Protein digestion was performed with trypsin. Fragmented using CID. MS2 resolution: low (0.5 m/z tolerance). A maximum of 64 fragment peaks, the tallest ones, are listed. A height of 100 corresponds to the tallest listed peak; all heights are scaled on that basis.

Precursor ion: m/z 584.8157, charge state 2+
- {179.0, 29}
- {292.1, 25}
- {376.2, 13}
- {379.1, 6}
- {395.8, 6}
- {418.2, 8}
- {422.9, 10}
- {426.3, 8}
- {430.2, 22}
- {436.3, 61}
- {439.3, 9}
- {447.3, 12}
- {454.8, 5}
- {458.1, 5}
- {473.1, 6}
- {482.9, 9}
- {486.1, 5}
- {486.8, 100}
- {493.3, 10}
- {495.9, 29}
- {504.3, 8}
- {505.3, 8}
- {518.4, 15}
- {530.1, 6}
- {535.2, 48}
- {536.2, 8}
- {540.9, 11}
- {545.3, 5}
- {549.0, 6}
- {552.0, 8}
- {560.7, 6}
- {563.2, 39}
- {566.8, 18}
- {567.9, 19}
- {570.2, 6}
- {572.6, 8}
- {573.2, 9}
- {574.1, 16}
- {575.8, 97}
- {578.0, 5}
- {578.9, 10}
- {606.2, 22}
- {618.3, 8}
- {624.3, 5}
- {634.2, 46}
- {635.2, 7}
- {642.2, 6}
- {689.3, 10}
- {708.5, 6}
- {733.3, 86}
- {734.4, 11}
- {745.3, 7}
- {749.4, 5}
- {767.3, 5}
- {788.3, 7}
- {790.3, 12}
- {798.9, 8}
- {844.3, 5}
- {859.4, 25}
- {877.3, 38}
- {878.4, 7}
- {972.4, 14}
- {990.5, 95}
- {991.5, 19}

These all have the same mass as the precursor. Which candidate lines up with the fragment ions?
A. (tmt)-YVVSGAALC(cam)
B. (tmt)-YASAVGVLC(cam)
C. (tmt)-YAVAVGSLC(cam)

C, that is, (tmt)-YAVAVGSLC(cam). b and y ions that find a matching peak: 5 for A, 5 for B and 12 for C.

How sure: 99%
Fragment ions:
parent-H2O^2+	575.8
b8	990.5
b5	733.3
y5	535.2
b4	634.2
b3	563.2
b7	877.3
y1	179.0
y2	292.1
b7-H2O	859.4
y6	606.2
b8 iso1	991.5
b8-H2O	972.4
b6	790.3
b5 iso1	734.4
y4-H2O	418.2
y5 iso1	536.2
b4 iso1	635.2
b7 iso1	878.4
y3	379.1
b3-H2O	545.3